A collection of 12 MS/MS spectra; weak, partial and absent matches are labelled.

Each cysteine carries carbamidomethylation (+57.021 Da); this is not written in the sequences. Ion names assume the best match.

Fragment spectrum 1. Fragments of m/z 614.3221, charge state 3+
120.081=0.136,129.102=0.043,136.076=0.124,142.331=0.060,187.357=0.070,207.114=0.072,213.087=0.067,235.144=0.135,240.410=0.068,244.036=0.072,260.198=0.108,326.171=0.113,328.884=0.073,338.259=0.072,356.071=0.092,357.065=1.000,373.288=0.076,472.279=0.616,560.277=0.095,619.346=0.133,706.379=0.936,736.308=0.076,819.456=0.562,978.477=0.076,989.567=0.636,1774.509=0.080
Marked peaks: 120.081 [F immonium], 129.102 [y1-H2O], 136.076 [Y immonium], 213.087 [int. PD], 235.144 [a2], 260.198 [y2], 326.171 [int. PDI], 472.279 [y4], 619.346 [y5], 706.379 [y6], 736.308 [b7-NH3], 819.456 [y7], 989.567 [y9]
Possible peptides:
1) VYGMSQSVGLLSFPDIK (prob. 90%)
Precursor error: +0.2 ppm; Share of listed intensity explained: 66%; Bonds covered: 6 of 16; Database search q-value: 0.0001; Source protein: Paraplegin (LOC113504325, A0A7E5WNR7)

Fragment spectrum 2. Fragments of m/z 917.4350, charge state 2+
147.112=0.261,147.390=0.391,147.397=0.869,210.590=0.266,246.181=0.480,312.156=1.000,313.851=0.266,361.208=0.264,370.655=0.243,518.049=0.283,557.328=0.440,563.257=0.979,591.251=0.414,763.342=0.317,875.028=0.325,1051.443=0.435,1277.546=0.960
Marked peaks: 147.112 [y1], 246.181 [y2], 312.156 [int. PVD], 361.208 [y3], 557.328 [y5], 563.257 [a6], 591.251 [b6], 763.342 [b8], 1051.443 [b11], 1277.546 [b13]
Possible peptides:
1) (pyro)-QTSGPHTASNSPEPVDVK (prob. 90%)
Precursor error: +0.8 ppm; Share of listed intensity explained: 68%; Bonds covered: 7 of 17; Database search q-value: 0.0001; Source protein: Formin-binding protein 4-like (LOC113505807, A0A7E5WWB1)

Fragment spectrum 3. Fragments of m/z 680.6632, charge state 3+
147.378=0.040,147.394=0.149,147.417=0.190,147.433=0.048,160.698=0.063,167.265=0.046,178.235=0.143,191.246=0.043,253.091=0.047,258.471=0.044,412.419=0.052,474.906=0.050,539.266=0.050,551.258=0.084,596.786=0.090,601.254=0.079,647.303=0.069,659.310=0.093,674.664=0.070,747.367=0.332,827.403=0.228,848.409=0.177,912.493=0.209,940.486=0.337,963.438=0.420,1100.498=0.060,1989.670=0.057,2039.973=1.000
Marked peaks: 253.091 [int. HD], 596.786 [b12²⁺], 647.303 [b13²⁺], 659.310 [b7], 674.664 [precursor-H2O³⁺], 747.367 [y7], 827.403 [b9], 848.409 [y8], 912.493 [a10], 940.486 [b10], 963.438 [y9], 1100.498 [y10], 2039.973 [precursor]
Possible peptides:
1) RASADSAPALHDTPASSTER (prob. 90%)
Precursor error: +0.5 ppm; Share of listed intensity explained: 73%; Bonds covered: 6 of 19; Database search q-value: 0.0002; Source protein: Kinesin-like protein KIF13A isoform X1 (LOC113501815, A0A7E5WDX4)

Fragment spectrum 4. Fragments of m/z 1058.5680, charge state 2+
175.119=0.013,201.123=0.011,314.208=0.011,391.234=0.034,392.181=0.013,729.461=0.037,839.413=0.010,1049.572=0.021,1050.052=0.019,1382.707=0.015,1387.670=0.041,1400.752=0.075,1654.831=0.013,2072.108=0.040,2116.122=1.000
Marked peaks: 175.119 [y1], 201.123 [b2], 314.208 [b3], 729.461 [y7], 1050.052 [precursor-NH3²⁺], 1387.670 [b13], 1400.752 [y13], 2116.122 [precursor]
Possible peptides:
1) TVLISSDVGRDEDSALALVR (prob. 90%)
Precursor error: +2.0 ppm; Share of listed intensity explained: 89%; Bonds covered: 5 of 19; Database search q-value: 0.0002; Source protein: Spectrin beta chain, non-erythrocytic 1 isoform X1 (LOC113507246, A0A7E5WZP3)

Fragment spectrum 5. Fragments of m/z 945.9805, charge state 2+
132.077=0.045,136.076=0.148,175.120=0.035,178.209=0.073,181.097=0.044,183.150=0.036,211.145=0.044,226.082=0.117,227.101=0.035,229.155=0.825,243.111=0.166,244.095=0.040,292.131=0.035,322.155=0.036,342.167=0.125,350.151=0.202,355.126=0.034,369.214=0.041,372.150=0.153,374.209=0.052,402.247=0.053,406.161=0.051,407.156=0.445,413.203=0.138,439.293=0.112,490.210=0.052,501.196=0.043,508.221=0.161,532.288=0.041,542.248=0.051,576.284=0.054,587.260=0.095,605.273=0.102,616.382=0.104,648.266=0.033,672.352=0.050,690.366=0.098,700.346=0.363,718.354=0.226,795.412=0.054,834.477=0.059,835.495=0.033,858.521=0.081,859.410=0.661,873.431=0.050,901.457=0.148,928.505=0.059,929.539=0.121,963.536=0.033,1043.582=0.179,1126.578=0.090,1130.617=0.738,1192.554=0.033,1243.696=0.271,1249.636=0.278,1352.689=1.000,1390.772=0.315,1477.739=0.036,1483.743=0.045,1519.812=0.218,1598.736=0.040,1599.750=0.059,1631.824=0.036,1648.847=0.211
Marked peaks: 175.120 [y1], 226.082 [b2-NH3], 243.111 [b2], 355.126 [b3-NH3], 372.150 [b3], 402.247 [y3], 406.161 [int. EEF], 501.196 [b4], 616.382 [y5], 648.266 [b5], 858.521 [y7], 929.539 [y8], 1043.582 [y9], 1130.617 [y10], 1243.696 [y11], 1390.772 [y12], 1519.812 [y13], 1631.824 [y14-NH3], 1648.847 [y14]
Possible peptides:
1) NQEEFISNALETINLR (prob. 99%)
Precursor error: -1.0 ppm; Share of listed intensity explained: 31%; Bonds covered: 11 of 15; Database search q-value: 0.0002; Source protein: Muskelin isoform X1 (LOC113503362, A0A7E5WL36)

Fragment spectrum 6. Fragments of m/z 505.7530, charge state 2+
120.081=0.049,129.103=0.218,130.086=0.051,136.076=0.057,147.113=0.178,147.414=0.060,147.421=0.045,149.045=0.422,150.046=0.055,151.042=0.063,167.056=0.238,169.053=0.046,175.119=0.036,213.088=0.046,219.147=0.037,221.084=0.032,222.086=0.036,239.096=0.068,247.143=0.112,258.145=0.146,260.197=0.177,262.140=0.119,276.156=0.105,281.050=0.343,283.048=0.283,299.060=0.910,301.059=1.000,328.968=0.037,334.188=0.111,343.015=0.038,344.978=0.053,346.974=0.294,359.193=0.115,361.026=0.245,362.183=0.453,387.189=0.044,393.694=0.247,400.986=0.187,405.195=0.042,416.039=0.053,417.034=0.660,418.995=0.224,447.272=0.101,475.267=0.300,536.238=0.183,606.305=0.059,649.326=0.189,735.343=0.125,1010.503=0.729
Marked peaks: 129.103 [y1-H2O], 130.086 [y1-NH3], 147.113 [y1], 258.145 [y2-H2O], 276.156 [y2], 334.188 [a3], 362.183 [b3], 387.189 [y3-H2O], 393.694 [y6²⁺], 405.195 [y3], 447.272 [a4], 475.267 [b4], 536.238 [y4], 606.305 [b5], 649.326 [y5], 735.343 [b6], 1010.503 [precursor]
Possible peptides:
1) (pyro)-QLHLMEEK (prob. 99%)
Precursor error: +1.2 ppm; Share of listed intensity explained: 35%; Bonds covered: 6 of 7; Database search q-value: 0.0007

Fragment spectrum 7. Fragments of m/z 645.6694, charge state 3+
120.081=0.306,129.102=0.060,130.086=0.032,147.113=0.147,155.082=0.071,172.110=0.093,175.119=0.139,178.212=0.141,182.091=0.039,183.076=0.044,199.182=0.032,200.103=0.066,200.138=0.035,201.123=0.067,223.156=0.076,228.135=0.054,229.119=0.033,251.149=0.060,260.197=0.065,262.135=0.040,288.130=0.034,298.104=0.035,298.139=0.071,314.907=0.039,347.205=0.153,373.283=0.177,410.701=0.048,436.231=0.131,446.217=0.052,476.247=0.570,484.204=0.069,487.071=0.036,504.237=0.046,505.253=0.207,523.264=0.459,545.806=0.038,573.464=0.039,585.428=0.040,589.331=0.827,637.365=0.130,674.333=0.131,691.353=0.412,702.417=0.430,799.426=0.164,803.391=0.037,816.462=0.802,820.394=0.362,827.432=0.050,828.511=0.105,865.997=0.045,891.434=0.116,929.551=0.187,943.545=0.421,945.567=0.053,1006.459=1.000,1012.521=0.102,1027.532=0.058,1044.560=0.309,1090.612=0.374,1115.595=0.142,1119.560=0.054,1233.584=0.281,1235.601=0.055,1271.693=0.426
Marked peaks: 175.119 [y1], 200.138 [int. LN-CO], 201.123 [int. DL-CO], 223.156 [a2], 228.135 [int. LN], 229.119 [int. DL], 251.149 [b2], 262.135 [b5²⁺], 298.139 [int. PAE], 347.205 [y3], 410.701 [b8²⁺], 436.231 [b4], 446.217 [b9²⁺], 476.247 [y4], 484.204 [int. PAEAD], 505.253 [b5-H2O], 523.264 [b5], 589.331 [y5], 674.333 [b7-NH3], 691.353 [b7], 702.417 [y6], 799.426 [y7-NH3], 816.462 [y7], 820.394 [b8], 891.434 [b9], 929.551 [y8], 1006.459 [b10], 1027.532 [y9-NH3], 1044.560 [y9], 1115.595 [y10], 1233.584 [b12]
Possible peptides:
1) HLGQSPAEADLNLLETAR (prob. 65%)
2) HIGQSPAEADLNLLETAR (prob. 35%)
The sequence fits with Ile and with Leu.

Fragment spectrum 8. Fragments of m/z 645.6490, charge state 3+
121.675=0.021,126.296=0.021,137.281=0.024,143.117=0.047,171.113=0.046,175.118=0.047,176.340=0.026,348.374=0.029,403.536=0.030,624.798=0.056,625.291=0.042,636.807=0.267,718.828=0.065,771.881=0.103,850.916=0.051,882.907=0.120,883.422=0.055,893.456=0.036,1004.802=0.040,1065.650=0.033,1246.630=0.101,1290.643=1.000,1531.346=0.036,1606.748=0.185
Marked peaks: 143.117 [a2], 171.113 [b2], 175.118 [y1], 624.798 [y11²⁺], 718.828 [y13²⁺], 850.916 [y17-CH4SO²⁺], 882.907 [y17²⁺], 893.456 [y8-CH4SO], 1606.748 [y15]
Possible peptides:
1) VASAGLGMGPHHAM(ox)QVAER (prob. 85%)
Precursor error: +0.0 ppm; Share of listed intensity explained: 26%; Bonds covered: 5 of 18; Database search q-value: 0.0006; Source protein: DNA topoisomerase (LOC113499814, A0A7E5W654)

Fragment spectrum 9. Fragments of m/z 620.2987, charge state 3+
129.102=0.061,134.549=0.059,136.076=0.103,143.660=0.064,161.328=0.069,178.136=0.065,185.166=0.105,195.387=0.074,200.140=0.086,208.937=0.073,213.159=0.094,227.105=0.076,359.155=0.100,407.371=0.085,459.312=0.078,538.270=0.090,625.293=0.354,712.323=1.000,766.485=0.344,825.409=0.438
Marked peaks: 136.076 [Y immonium], 538.270 [y4], 625.293 [y5], 712.323 [y6], 825.409 [y7]
Possible peptides:
1) YSGPLDSVSQLSSSEFR (prob. 90%)
Precursor error: -0.1 ppm; Share of listed intensity explained: 58%; Bonds covered: 4 of 16; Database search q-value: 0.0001; Source protein: V-type proton ATPase subunit S1 (LOC113505484, A0A7E5WTY8)

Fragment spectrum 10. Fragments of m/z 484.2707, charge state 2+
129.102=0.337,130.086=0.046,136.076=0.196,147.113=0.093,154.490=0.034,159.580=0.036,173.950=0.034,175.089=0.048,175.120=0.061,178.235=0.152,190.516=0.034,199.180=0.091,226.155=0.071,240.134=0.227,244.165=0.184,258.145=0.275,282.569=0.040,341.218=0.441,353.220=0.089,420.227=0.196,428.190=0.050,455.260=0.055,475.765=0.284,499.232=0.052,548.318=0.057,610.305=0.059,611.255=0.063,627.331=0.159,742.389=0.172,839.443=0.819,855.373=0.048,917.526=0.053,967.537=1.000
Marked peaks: 129.102 [y1-H2O], 130.086 [y1-NH3], 147.113 [y1], 226.155 [b2], 244.165 [y2], 341.218 [y3], 420.227 [y7²⁺], 455.260 [y4], 475.765 [precursor-NH3²⁺], 499.232 [int. PTWN], 610.305 [b5-NH3], 627.331 [b5], 742.389 [y6], 839.443 [y7], 967.537 [precursor]
Possible peptides:
1) KPTWNPPK (prob. 99%)
Precursor error: -1.9 ppm; Share of listed intensity explained: 71%; Bonds covered: 6 of 7; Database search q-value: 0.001; Source protein: Translocator protein isoform X1 (LOC113495402, A0A7E5VNL8)

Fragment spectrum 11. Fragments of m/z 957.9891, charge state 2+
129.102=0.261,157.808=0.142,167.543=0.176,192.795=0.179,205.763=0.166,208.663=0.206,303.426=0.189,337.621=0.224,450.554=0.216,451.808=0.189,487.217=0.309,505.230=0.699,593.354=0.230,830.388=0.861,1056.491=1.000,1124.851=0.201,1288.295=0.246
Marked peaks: 129.102 [y1-H2O], 487.217 [b4-H2O], 505.230 [b4], 830.388 [y7], 1056.491 [y9]
Possible peptides:
1) EFIDIKIPEPEIDDNK (prob. 60%)

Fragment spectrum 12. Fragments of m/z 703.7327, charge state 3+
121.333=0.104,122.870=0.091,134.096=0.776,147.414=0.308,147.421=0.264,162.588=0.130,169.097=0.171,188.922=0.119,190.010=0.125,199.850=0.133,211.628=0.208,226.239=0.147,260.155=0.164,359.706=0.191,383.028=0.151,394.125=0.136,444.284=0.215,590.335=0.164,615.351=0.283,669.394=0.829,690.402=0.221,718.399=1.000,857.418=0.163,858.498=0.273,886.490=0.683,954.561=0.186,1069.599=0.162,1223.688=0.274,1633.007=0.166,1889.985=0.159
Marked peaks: 169.097 [int. AP], 211.628 [b4²⁺], 260.155 [b5²⁺], 359.706 [b7²⁺], 444.284 [y4], 590.335 [b6], 669.394 [y6], 690.402 [a7], 718.399 [b7], 858.498 [a9], 886.490 [b9], 954.561 [y9], 1223.688 [y12]
Possible peptides:
1) RAPPPAQPAPATATLPQPVTK (prob. 90%)
Precursor error: +1.0 ppm; Share of listed intensity explained: 57%; Bonds covered: 8 of 20; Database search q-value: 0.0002; Source protein: Uncharacterized protein LOC113503549 (LOC113503549, A0A7E5WL12)

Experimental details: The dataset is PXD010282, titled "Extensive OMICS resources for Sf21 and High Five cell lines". Species listed for the study: Spodoptera frugiperda and Trichoplusia ni. Proteins were proteolysed with trypsin. Fragment peaks have been charge-reduced to 1+ wherever their charge could be determined.